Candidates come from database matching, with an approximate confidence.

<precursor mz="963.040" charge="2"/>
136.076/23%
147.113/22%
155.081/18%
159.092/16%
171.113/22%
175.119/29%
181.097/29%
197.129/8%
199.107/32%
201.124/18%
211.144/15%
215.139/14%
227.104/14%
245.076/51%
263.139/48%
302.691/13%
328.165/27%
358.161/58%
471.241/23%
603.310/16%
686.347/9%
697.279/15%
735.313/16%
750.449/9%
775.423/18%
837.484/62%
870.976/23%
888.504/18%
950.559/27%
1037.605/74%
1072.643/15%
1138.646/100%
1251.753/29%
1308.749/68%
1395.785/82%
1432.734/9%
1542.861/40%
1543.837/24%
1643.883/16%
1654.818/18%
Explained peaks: 175.119: y1 | 750.449: y6 | 837.484: y7 | 950.559: y8 | 1037.605: y9 | 1138.646: y10 | 1251.753: y11 | 1308.749: y12 | 1395.785: y13 | 1542.861: y14 | 1643.883: y15 | 870.976: y16^2 | 171.113: int. GL | 181.097: int. PT-H2O | 197.129: int. LT-H2O | 199.107: int. PT | 201.124: int. SI | 215.139: int. LT | 603.310: int. PTFSGL
Sequence: LAPTFSGLTSISTFLLTR [very strong]
Explained intensity: 60%
Bonds covered: 12 of 17
Taxon: Homo sapiens
Order taken from the database: L1-A2, T13-T17

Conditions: Sample species: Homo sapiens. Experimental condition: strain: OVISE; material: cultured cells; genotype: ARID1A mutant with tet-inducible wild-type ARID1A; treatment: doxycycline (ARID1A induction); dose: 1 µg/ml; time: 96 h; medium: RPMI 1640 with 10% fetal calf serum. The fragmentation method was HCD.